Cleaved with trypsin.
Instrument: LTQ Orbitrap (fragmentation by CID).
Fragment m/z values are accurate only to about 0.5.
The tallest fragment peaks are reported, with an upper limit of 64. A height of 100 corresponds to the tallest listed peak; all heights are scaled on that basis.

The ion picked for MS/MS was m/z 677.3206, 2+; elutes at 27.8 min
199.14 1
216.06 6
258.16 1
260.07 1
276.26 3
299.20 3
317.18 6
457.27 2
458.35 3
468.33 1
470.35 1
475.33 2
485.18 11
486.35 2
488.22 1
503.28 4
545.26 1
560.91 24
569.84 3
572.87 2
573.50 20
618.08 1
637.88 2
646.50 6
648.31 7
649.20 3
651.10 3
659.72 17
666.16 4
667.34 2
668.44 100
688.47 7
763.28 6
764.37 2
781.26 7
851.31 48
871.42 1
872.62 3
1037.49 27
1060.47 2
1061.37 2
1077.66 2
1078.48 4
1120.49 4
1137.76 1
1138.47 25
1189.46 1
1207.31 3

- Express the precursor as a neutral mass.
  Take the m/z, subtract 1.00728, multiply what remains by 2, and you get 1352.627 Da.

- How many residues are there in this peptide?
  Residues: 11.

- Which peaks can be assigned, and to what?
  276.26 y2+ +EK
573.50 y5+ +PTV
688.47 y6+ +D
851.31 y7+ +Y
1037.49 y8+ +W
1138.47 y9+ +T
569.84 y9++
216.06 b2+ +TN
317.18 b3+ +T
503.28 b4+ +W
666.16 b5+ +Y
781.26 b6+ +D
1078.48 b9+ +PTV
458.35 y4-H2O+
1120.49 y9-H2O+
560.91 y9-H2O++
299.20 b3-H2O+
485.18 b4-H2O+
648.31 b5-H2O+
763.28 b6-H2O+
1060.47 b9-H2O+
475.33 a4+
668.44 precursor-H2O++
667.34 b5+ M+1

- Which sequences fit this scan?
  - TNTWYDPTVEK (firm)

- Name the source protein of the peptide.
  BMP family ABC transporter substrate-binding protein (ACWI_25320, A0A1F2PES9, Acetobacterium wieringae), residues 196 to 206.

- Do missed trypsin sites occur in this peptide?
  Zero missed sites.

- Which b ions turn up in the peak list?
  b2, b3, b4, b5, b6 and b9.

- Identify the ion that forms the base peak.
  m/z 668.44 is due to precursor-H2O++, that is, the whole peptide after loss of water.